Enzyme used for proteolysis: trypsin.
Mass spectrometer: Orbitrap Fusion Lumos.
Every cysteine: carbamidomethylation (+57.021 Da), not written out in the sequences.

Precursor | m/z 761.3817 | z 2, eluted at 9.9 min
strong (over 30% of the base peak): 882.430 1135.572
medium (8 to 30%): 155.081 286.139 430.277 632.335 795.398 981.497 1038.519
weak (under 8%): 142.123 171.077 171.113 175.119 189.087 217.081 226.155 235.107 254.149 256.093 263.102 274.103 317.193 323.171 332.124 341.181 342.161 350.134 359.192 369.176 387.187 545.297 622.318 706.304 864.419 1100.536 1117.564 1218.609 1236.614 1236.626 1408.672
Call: LGDTPGVSYSDIAAR (almost certain, 99%)
Modifications: none; Precursor error: +1.2 ppm; Intensity explained: 89%; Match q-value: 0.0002; Observed mass: 1520.749 Da
Peak identities: 1135.572: y11 | 882.430: y8 | 1038.519: y10 | 286.139: b3 | 795.398: y7 | 430.277: y4 | 981.497: y9 | 632.335: y6 | 155.081: internal-PG | 387.187: b4 | 254.149: internal-PGV | 217.081: internal-DT | 171.113: b2 | 274.103: internal-GDT | 175.119: y1 | 317.193: y3 | 1117.564: y11-H2O | 369.176: b4-H2O | 341.181: internal-PGVS | 359.192: a4 | 189.087: internal-DT-CO | 1236.626: y12 | 256.093: internal-GDT-H2O | 1218.609: y12-H2O | 622.318: b7-H2O | 1408.672: y14 | 864.419: y8-H2O